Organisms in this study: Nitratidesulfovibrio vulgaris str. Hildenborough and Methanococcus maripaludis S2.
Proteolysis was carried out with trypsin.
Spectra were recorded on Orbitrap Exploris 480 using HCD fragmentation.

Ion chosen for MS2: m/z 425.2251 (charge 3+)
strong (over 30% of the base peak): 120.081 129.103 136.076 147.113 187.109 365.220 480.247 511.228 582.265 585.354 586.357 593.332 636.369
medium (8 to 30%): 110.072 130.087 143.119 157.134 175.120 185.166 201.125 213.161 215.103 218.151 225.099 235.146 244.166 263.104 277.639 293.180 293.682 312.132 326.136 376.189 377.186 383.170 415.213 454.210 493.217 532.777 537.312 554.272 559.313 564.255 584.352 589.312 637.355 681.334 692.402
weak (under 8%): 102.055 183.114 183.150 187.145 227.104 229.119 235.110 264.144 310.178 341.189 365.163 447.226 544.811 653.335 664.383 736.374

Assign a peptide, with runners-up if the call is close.
SHSAAGAVIDFAK
Reliability: 99%
Also possible: -

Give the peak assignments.
  147.113 y(1)
  218.151 y(2)
  365.220 y(3)
  183.114 y(3)(2+)
  480.247 y(4)
  593.332 y(5)
  692.402 y(6)
  225.099 b(2)
  312.132 b(3)
  383.170 b(4)
  454.210 b(5)
  511.228 b(6)
  582.265 b(7)
  681.334 b(8)
  129.103 y(1)-H2O
  130.087 y(1)-NH3
  201.125 y(2)-NH3
  365.163 b(4)-H2O
  493.217 b(6)-H2O
  564.255 b(7)-H2O
  554.272 a(7)
  653.335 a(8)
  185.166 internal-VI-CO
  213.161 internal-VI
  229.119 internal-ID
  235.110 internal-DF-CO
  263.104 internal-DF
  376.189 internal-IDF
  447.226 internal-IDFA
  110.072 imm. H
  120.081 imm. F

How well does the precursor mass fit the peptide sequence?
m/z (calc) = 425.2227; error = +5.7 ppm.

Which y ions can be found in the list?
y1, y2, y3, y4, y5 and y6.